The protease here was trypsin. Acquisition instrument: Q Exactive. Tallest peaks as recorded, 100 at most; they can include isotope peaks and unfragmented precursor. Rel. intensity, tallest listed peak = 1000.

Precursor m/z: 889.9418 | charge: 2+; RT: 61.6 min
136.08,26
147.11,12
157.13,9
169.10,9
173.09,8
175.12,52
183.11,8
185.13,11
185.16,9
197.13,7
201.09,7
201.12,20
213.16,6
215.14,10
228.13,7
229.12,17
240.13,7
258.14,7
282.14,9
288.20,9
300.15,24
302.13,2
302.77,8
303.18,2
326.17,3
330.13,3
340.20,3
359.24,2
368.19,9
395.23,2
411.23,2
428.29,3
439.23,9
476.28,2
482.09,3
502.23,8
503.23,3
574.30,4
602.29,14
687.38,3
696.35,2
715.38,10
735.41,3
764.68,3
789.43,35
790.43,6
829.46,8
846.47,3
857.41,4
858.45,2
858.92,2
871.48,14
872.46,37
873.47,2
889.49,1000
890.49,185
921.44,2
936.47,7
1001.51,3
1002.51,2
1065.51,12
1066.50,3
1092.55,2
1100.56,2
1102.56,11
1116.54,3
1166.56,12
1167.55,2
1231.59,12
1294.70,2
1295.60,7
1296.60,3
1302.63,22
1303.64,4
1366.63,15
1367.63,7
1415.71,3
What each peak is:
* 175.12 = y1
* 872.46 = y8-CH4SO
* 789.43 = y7
* 300.15 = b3
* 1302.63 = y12-CH4SO
* 201.12 = a2
* 229.12 = b2
* 1366.63 = y12
* 1065.51 = y9
* 1166.56 = y10
* 1231.59 = y11-CH4SO
* 1102.56 = y10-CH4SO
* 282.14 = b3-H2O
* 288.20 = y2
* 936.47 = y8
* 1295.60 = y11
* 1367.63 = y12+i
* 790.43 = y7+i
* 1303.64 = y12-CH4SO+i
* 1001.51 = y9-CH4SO
* 1066.50 = y9+i
* 1296.60 = y11+i
* 1167.55 = y10+i
* 1002.51 = y9-CH4SO+i
* 302.13 = int AET
* 395.23 = b4-H2O
* 359.24 = y3
* 873.47 = y8-CH4SO+i
* 696.35 = b7-H2O
Leading candidate: EVAIAETEM[Oxidation]PGLM[Dioxidation]ALR (strong)
Modifications: oxidation on M9 and dioxidation on M13
Formula: C74H127N19O27S2
Theoretical neutral mass: 1777.8590 Da
Mass error: +5.6 ppm
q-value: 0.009
Precursor neutral mass: 1777.869 Da
Residues whose order the peaks leave open: E1-V2, P10-M13